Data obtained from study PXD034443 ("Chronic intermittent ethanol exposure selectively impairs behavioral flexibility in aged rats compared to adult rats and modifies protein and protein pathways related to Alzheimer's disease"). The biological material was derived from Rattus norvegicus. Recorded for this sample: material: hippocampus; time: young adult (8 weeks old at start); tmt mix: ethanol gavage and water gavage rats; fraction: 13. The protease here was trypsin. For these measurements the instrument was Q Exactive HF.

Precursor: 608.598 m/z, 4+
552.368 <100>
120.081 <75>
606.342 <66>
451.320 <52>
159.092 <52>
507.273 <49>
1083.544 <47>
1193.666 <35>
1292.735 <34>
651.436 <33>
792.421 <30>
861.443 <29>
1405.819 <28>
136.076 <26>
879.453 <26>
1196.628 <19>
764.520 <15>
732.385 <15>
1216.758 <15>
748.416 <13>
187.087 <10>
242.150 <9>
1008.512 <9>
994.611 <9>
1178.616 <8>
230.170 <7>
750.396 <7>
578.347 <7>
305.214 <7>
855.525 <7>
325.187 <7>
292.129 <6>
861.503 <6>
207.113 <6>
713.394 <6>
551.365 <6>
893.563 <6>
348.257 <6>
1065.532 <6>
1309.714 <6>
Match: (+304.21)-SDVWSFGILQTELVTK(+304.21)
Match confidence: 99%
Molecular formula: C100[13C]14H181N21[15N]4O32
Monoisotopic mass: 2430.3656 Da
Share of listed intensity explained: 74%
Bond coverage: 13 of 15
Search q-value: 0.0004
Organism: Rattus norvegicus
Measured neutral mass: 2430.363 Da
Residues whose order the peaks leave open: S1-D2, F6-G7
Labelled peaks: 120.081 imm. F, 159.092 imm. W, 242.150 internal-LQ, 292.129 internal-SFG, 305.214 intact tag, 451.320 y1, 507.273 b2, 552.368 y2, 578.347 a3, 606.342 b3, 651.436 y3, 764.520 y4, 792.421 b4, 861.443 b5-H2O, 879.453 b5, 893.563 y5, 994.611 y6, 1008.512 b6-H2O, 1065.532 b7-H2O, 1083.544 b7, 1178.616 b8-H2O, 1196.628 b8, 1309.714 b9